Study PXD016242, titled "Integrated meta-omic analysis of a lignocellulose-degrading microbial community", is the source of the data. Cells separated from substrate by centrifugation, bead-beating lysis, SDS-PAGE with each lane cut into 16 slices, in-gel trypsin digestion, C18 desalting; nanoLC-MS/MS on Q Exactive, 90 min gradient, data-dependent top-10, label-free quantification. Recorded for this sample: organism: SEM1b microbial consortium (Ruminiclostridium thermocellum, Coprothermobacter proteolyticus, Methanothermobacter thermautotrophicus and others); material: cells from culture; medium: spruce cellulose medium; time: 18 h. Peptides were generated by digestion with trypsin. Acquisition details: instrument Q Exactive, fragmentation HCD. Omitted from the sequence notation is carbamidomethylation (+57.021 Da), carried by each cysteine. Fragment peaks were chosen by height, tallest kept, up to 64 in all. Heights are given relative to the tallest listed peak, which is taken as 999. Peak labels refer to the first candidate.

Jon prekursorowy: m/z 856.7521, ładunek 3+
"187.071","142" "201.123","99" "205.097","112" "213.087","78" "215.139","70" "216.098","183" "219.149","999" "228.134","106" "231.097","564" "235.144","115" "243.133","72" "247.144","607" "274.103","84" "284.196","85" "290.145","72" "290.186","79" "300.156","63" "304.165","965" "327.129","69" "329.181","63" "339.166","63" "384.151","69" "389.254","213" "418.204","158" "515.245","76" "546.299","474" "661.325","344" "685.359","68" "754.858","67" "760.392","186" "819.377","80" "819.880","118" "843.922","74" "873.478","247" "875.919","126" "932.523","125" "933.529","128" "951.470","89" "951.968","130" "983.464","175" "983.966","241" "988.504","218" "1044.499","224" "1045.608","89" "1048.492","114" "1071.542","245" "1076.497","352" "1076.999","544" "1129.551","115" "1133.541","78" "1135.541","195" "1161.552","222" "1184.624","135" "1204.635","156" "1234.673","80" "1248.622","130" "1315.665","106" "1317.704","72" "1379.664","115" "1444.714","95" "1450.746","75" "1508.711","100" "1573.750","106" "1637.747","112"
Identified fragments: y2 +DR 290.145, y3 +Q 418.204, y4 +K 546.299, y5 +D 661.325, y6 +V 760.392, y7 +L 873.478, y8 +D 988.504, y9 +M[Oxidation] 1135.541, y10 +I 1248.622, y11 +M 1379.664, y12 +E 1508.711, y12²⁺ 754.858, y13 +E 1637.747, y13²⁺ 819.377, y14²⁺ +L 875.919, y16²⁺ +SQ 983.464, y18²⁺ +GE 1076.497, y20²⁺ +GI 1161.552, b2 +VF 247.144, b3 +G 304.165, y9-CH4SO 1071.542, y10-CH4SO 1184.624, y11-CH4SO 1315.665, y12-CH4SO 1444.714, y13-CH4SO 1573.750, y14-CH4SO²⁺ 843.922, y16-CH4SO²⁺ 951.470, y18-CH4SO²⁺ 1044.499, y20-CH4SO²⁺ 1129.551, a2 219.149, internal GE 187.071, internal FG 205.097, internal LE-CO 215.139, internal SQ 216.098, internal GIG 228.134, internal LE 243.133, internal GES 274.103, internal IGE 300.156, internal SQL 329.181, y13²⁺ iso1 819.880, y16-CH4SO²⁺ iso1 951.968, y16²⁺ iso1 983.966, y18²⁺ iso1 1076.999
Call: VFGIGESQLEEMIM[Oxidation]DLVDKQDR [99%]
Modified residues: oxidation on M14
Elemental formula: C109H178N28O39S2
Calculated monoisotopic mass: 2567.2247 Da
Mass error: +3.8 ppm
Measured neutral mass: 2567.234 Da
Order taken from the database: V1-F2, G5-E6, S7-Q8, D21-R22